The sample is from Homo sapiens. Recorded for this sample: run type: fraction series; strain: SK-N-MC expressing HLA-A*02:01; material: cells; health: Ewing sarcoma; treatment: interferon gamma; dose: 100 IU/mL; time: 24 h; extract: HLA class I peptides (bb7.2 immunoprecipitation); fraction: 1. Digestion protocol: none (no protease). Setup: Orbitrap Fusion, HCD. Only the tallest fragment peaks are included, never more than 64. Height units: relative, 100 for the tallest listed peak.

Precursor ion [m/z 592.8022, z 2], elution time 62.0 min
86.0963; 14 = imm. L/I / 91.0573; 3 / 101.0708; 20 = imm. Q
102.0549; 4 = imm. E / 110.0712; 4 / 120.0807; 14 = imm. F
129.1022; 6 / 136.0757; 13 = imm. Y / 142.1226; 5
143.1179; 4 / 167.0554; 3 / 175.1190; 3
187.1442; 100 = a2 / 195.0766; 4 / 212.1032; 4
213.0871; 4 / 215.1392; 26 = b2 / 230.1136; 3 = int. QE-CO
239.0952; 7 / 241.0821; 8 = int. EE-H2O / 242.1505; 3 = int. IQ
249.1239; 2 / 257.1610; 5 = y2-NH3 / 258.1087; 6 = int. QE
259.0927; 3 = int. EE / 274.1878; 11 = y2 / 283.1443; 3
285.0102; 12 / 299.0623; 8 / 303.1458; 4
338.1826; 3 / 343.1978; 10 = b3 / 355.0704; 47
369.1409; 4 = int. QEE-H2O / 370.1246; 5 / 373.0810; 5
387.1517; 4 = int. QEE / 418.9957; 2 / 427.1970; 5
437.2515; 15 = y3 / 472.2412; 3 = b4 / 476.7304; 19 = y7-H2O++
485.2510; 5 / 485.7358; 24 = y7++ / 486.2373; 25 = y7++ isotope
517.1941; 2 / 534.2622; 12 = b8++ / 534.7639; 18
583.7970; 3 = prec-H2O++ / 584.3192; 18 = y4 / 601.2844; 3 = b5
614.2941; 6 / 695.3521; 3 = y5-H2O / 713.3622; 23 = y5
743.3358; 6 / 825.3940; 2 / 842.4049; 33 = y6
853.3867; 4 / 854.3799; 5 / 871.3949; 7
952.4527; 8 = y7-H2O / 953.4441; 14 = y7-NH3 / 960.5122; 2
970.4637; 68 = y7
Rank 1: TIQEEFYRV [very strong, 99%]
Modified residues: none | Molecular formula: C54H81N13O17 | Monoisotopic mass: 1183.5873 Da | Mass error: +2.1 ppm | Explained intensity: 72% | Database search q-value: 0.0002 | Organism: Homo sapiens | Neutral mass: 1183.590 Da | Order not shown by the fragments: T1-I2